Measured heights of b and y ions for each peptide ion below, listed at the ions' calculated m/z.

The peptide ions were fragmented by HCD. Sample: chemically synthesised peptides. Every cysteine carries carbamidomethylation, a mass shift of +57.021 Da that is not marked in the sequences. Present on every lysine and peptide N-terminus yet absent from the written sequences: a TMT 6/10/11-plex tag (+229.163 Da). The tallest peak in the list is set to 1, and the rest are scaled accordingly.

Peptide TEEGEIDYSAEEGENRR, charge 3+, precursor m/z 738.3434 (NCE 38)
166.114 : 0.020 [y2^2]
175.119 : 0.320 [y1]
223.135 : 0.290 [y3^2]
287.656 : 0.010 [y4^2]
316.167 : 0.360 [y5^2]
331.220 : 0.120 [y2]
380.688 : 0.240 [y6^2]
445.210 : 0.030 [y7^2]
445.263 : 0.050 [y3]
460.260 : 0.160 [b2]
480.728 : 0.080 [y8^2]
524.244 : 0.100 [y9^2]
574.306 : 0.010 [y4]
589.303 : 0.220 [b3]
605.776 : 1.000 [y10^2]
631.327 : 0.090 [y5]
646.325 : 0.210 [b4]
663.289 : 0.050 [y11^2]
719.831 : 0.120 [y12^2]
760.370 : 0.050 [y6]
775.367 : 0.760 [b5]
784.353 : 0.020 [y13^2]
812.864 : 0.110 [y14^2]
877.385 : 0.060 [y15^2]
888.451 : 0.140 [b6]
941.906 : 0.050 [y16^2]
960.449 : 0.030 [y8]
1003.478 : 0.660 [b7]
1019.956 : 0.100 [b16^2]
1047.481 : 0.030 [y9]
1166.542 : 0.040 [b8]
1210.545 : 0.040 [y10]
1253.573 : 0.030 [b9]
1324.611 : 0.010 [b10]
1325.572 : 0.020 [y11]
1453.653 : 0.020 [b11]
1582.696 : 0.010 [b12]

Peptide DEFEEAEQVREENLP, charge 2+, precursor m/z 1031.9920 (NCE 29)
116.071 : 0.030 [y1]
229.155 : 0.010 [y2]
345.197 : 0.190 [b1]
474.240 : 0.140 [b2]
621.308 : 0.070 [b3]
731.854 : 0.070 [b10^2]
750.351 : 0.120 [b4]
757.384 : 0.060 [y6]
796.375 : 0.070 [b11^2]
856.452 : 0.020 [y7]
860.897 : 0.200 [b12^2]
879.393 : 0.150 [b5]
917.918 : 0.530 [b13^2]
950.430 : 0.090 [b6]
974.460 : 1.000 [b14^2]
984.511 : 0.080 [y8]
1079.473 : 0.100 [b7]
1113.553 : 0.030 [y9]
1184.591 : 0.100 [y10]
1207.532 : 0.060 [b8]
1306.600 : 0.060 [b9]
1313.633 : 0.070 [y11]
1442.676 : 0.040 [y12]
1589.744 : 0.060 [y13]
1718.787 : 0.060 [y14]
1834.829 : 0.020 [b13]

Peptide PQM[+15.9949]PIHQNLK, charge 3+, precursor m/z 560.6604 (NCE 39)
376.276 : 0.890 [y1]
434.764 : 0.530 [y5^2]
455.282 : 0.480 [b2]
475.260 : 0.150 [b6^2]
489.360 : 0.480 [y2]
491.306 : 0.040 [y6^2]
602.317 : 0.580 [b3]
603.403 : 1.000 [y3]
699.370 : 0.080 [b4]
731.461 : 0.850 [y4]
812.454 : 0.320 [b5]
868.520 : 0.330 [y5]

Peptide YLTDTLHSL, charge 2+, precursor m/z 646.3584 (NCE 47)
110.071 : 1.000 [Imm-H]
132.102 : 0.020 [y1]
219.134 : 0.010 [y2]
356.193 : 0.020 [y3]
393.234 : 0.250 [b1]
506.318 : 0.150 [b2]
607.365 : 0.070 [b3]
722.392 : 0.540 [b4]
823.440 : 0.130 [b5]
936.524 : 0.010 [b6]

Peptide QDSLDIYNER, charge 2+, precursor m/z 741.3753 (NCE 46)
175.119 : 0.770 [y1]
304.162 : 0.100 [y2]
358.229 : 0.230 [b1]
418.204 : 0.090 [y3]
473.256 : 0.510 [b2]
560.288 : 0.380 [b3]
581.268 : 0.080 [y4]
673.372 : 0.140 [b4]
694.352 : 0.370 [y5]
788.399 : 1.000 [b5]
809.379 : 0.040 [y6]
901.483 : 0.050 [b6]
1009.495 : 0.070 [y8]

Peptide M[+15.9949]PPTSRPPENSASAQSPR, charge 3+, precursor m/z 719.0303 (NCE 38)
175.119 : 0.081 [y1]
272.172 : 0.108 [y2]
359.204 : 0.027 [y3]
377.206 : 0.351 [b1]
458.250 : 0.081 [b6^2]
620.799 : 0.297 [y12^2]
645.331 : 0.054 [y6]
716.369 : 0.081 [y7]
742.366 : 0.081 [y14^2]
755.880 : 0.027 [b12^2]
799.396 : 0.027 [b13^2]
803.401 : 0.108 [y8]
834.914 : 0.027 [b14^2]
841.416 : 0.243 [y16^2]
889.943 : 1.000 [y17^2]
898.944 : 0.027 [b15^2]
917.444 : 0.135 [y9]
942.460 : 0.027 [b16^2]
1143.539 : 0.054 [y11]
1240.592 : 0.189 [y12]

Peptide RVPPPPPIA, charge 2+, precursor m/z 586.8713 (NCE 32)
300.192 : 0.030 [y3]
340.226 : 0.180 [b4^2]
386.271 : 0.060 [b1]
388.753 : 1.000 [b5^2]
397.245 : 0.210 [y4]
437.279 : 0.850 [b6^2]
485.340 : 0.070 [b2]
485.805 : 0.260 [b7^2]
494.297 : 0.100 [y5]
542.347 : 0.340 [b8^2]
582.393 : 0.020 [b3]
591.350 : 0.050 [y6]
679.445 : 0.030 [b4]
688.403 : 0.050 [y7]
776.498 : 0.070 [b5]

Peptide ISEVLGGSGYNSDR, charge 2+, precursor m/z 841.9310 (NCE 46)
175.119 : 1.000 [y1]
290.146 : 0.090 [y2]
343.254 : 0.450 [b1]
377.178 : 0.070 [y3]
430.286 : 0.410 [b2]
491.221 : 0.060 [y4]
559.329 : 1.000 [b3]
654.284 : 0.030 [y5]
658.397 : 0.460 [b4]
711.306 : 0.040 [y6]
771.481 : 0.120 [b5]
798.338 : 0.030 [y7]
828.503 : 0.080 [b6]
855.359 : 0.030 [y8]
885.524 : 0.060 [b7]
912.381 : 0.080 [y9]
972.556 : 0.030 [b8]
1025.465 : 0.060 [y10]
1029.578 : 0.040 [b9]
1124.533 : 0.060 [y11]
1340.608 : 0.040 [y13]

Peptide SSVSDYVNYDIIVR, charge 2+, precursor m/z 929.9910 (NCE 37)
175.119 : 0.630 [y1]
274.187 : 0.080 [y2]
317.202 : 0.240 [b1]
387.271 : 0.090 [y3]
404.234 : 0.370 [b2]
500.355 : 1.000 [y4]
503.303 : 0.220 [b3]
590.335 : 0.100 [b4]
615.382 : 0.070 [y5]
705.362 : 0.860 [b5]
728.378 : 0.030 [y12^2]
778.446 : 0.060 [y6]
868.425 : 0.440 [b6]
892.489 : 0.080 [y7]
967.493 : 0.270 [b7]
991.557 : 0.060 [y8]
1081.536 : 0.160 [b8]
1154.620 : 0.370 [y9]
1244.600 : 0.040 [b9]
1269.647 : 0.070 [y10]
1356.679 : 0.150 [y11]
1359.627 : 0.250 [b10]
1455.748 : 0.060 [y12]
1472.711 : 0.040 [b11]
1542.780 : 0.080 [y13]
1585.795 : 0.020 [b12]

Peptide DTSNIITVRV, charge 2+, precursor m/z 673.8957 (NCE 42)
274.187 : 0.140 [y2]
345.197 : 0.310 [b1]
373.256 : 0.040 [y3]
446.245 : 0.090 [b2]
474.303 : 0.080 [y4]
533.277 : 0.110 [b3]
587.388 : 0.060 [y5]
615.356 : 0.140 [b9^2]
647.320 : 1.000 [b4]
700.472 : 0.050 [y6]
760.404 : 0.680 [b5]
814.515 : 0.030 [y7]
873.488 : 0.220 [b6]
901.547 : 0.080 [y8]
974.536 : 0.100 [b7]
1002.594 : 0.260 [y9]
1073.604 : 0.050 [b8]